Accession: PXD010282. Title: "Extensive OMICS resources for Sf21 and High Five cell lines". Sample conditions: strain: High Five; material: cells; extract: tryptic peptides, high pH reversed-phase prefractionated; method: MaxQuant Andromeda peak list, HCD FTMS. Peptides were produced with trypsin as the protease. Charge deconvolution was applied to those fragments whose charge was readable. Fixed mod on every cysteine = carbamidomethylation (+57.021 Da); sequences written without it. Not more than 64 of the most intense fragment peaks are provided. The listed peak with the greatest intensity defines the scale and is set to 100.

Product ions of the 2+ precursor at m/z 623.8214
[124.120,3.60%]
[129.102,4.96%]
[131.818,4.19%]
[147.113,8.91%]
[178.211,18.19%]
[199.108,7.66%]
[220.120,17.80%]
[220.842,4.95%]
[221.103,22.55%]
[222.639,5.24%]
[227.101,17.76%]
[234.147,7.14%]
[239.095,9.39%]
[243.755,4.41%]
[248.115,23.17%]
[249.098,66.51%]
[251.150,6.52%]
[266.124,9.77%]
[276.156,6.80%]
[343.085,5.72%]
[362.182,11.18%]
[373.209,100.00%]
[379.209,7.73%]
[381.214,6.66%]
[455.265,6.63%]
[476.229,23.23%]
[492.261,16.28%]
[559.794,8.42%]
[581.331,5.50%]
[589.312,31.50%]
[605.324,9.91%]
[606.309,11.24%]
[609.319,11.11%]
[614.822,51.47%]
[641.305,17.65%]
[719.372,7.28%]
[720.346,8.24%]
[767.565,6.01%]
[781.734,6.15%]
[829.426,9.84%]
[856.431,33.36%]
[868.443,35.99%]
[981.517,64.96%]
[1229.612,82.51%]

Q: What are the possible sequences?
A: QHLNIMHPEK - near certain, 99%

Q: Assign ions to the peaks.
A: 129.10 (y(1)-H2O), 147.11 (y(1)), 199.11 (internal PE-CO), 227.10 (internal PE), 248.12 (b(2)-H2O), 249.10 (b(2)-NH3), 251.15 (internal HL), 266.12 (b(2)), 276.16 (y(2)), 362.18 (b(3)-NH3), 373.21 (y(3)), 379.21 (b(3)), 476.23 (b(4)-NH3), 492.26 (y(4)-H2O), 559.79 (y(9) 2+), 589.31 (b(5)-NH3), 614.82 (p-H2O 2+), 641.31 (y(5)), 719.37 (b(6)-H2O), 720.35 (b(6)-NH3), 856.43 (b(7)-H2O), 868.44 (y(7)), 981.52 (y(8))

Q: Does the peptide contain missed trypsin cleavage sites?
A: There are none.

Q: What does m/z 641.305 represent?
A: Peak m/z 641.305 -> y(5): the last 5 residues (MHPEK), charge 1+.